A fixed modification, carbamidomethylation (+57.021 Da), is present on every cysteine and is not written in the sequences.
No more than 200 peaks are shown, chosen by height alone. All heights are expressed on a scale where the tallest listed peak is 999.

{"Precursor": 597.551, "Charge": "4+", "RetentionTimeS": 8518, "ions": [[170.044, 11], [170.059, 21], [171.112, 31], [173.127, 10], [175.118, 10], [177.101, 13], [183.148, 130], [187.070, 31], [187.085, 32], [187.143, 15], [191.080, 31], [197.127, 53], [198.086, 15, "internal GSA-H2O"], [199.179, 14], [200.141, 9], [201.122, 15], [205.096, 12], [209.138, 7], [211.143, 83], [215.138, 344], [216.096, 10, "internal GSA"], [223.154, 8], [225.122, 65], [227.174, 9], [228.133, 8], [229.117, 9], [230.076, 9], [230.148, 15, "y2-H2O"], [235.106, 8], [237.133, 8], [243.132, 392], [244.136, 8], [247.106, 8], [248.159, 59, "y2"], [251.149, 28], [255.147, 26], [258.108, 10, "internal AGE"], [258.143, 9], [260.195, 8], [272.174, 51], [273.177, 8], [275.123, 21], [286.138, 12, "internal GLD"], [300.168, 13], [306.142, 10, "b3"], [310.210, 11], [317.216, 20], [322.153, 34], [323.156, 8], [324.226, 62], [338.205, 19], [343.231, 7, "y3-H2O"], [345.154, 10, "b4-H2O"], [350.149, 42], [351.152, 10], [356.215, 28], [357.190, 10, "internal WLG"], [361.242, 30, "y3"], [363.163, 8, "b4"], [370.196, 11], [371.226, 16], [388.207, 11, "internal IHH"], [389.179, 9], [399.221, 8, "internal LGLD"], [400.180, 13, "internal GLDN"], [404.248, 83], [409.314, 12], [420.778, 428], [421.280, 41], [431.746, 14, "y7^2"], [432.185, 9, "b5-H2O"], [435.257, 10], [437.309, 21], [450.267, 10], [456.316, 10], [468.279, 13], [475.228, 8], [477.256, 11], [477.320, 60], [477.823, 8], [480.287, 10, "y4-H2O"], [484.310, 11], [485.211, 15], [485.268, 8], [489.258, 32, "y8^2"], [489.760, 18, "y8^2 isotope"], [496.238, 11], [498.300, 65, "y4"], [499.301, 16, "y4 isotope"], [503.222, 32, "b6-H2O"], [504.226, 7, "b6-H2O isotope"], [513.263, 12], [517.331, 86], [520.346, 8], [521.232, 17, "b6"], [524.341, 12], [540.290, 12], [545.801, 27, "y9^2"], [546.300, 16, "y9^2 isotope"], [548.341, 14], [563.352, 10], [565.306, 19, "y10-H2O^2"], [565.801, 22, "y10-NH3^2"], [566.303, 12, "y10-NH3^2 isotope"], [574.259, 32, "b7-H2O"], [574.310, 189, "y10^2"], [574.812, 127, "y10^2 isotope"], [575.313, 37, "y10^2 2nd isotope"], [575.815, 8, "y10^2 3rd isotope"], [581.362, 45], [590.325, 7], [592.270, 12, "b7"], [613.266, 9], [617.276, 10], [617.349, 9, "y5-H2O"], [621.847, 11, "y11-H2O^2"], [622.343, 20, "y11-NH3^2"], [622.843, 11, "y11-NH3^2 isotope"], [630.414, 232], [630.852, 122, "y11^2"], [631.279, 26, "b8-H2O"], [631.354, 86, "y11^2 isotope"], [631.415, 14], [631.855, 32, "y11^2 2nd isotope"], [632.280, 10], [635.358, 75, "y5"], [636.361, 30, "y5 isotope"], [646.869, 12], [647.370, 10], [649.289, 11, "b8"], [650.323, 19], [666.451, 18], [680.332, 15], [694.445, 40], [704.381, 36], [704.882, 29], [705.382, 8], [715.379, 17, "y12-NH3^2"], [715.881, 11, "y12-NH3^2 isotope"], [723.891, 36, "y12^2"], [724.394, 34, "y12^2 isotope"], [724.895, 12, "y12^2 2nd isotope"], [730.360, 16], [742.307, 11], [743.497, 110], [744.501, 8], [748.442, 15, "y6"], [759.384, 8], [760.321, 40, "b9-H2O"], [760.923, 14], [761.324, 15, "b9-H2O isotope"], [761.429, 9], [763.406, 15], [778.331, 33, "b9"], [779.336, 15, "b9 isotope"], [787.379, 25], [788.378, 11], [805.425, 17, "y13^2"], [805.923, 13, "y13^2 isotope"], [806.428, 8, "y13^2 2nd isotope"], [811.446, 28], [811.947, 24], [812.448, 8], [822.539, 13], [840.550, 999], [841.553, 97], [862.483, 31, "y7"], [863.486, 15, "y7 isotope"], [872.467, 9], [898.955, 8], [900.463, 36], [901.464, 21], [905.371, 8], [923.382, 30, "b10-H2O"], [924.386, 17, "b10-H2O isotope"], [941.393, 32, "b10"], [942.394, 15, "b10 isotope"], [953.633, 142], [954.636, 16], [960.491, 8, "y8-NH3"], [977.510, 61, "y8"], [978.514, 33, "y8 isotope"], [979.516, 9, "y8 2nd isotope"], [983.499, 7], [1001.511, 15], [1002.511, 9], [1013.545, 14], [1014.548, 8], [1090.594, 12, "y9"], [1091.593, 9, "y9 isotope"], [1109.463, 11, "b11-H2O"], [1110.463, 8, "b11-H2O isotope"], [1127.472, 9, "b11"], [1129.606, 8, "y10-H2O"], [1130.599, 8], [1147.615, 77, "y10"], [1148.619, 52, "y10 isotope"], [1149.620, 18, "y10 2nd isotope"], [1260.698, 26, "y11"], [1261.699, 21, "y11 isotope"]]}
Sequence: TGFGSAAGEYWLGLDNIHHLTK
Estimated confidence: 99%
Modifications: none
Chemical formula: C109H159N29O32
Monoisotopic mass: 2386.1706 Da
Share of listed intensity explained: 30%
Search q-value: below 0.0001
From protein: Microfibril-associated glycoprotein 4-like (LOC115578562, A0A671VQL9)
Residues: 86-107

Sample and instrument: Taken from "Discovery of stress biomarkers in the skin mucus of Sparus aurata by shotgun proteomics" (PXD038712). The sample is from Sparus aurata. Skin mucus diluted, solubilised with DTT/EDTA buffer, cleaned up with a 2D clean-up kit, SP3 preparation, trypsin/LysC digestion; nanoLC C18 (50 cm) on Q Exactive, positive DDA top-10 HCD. Recorded for this sample: material: skin mucus; treatment: hypoxia. Digestion: trypsin. Spectrometer: Q Exactive.